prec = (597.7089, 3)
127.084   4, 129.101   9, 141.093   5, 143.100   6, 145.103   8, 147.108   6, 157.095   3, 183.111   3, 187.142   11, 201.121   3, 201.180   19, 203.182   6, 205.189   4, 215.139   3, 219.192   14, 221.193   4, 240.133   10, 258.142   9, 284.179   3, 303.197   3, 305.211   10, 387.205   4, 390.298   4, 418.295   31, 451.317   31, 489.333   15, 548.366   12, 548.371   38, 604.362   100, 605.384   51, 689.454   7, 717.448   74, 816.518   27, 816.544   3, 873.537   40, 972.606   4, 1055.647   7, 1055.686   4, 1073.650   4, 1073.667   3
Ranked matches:
* (itraq8)-LADLVGVTLGPK(itraq8) (prob. 99%)
Mods: an iTRAQ 8-plex tag on the N-terminus and an iTRAQ 8-plex tag on K12
Chemical formula: C68[13C]14H143N19[15N]2O22
Monoisotopic mass: 1790.1127 Da
Matched intensity: 76%
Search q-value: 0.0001
Precursor neutral mass: 1790.105 Da
Order not shown by the fragments: none
Matched peaks:
  604.36 b3
  717.45 b4
  605.38 y3
  873.54 b6
  548.37 y2
  451.32 y1
  418.30 b1
  816.52 b5
  489.33 b2
  187.14 internal-TL-CO
  305.21 whole tag
  1055.65 b8-H2O
  689.45 a4
  390.30 a1
  972.61 b7
  1073.65 b8
  215.14 internal-TL
  303.20 y3++

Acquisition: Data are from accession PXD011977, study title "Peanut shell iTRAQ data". Sampled organism(s): Arachis hypogaea. iTRAQ-labelled peptides pooled, fractionated by high-pH (pH 9.8) reversed-phase HPLC on a Prominence system, fractions analysed on a TripleTOF 5600. Conditions of this sample: run type: fraction series; material: shell; extract: high-pH reversed-phase peptide fraction; itraq channels: mixed treatment conditions. The proteins had been digested by trypsin. The peptides were measured on TripleTOF 5600.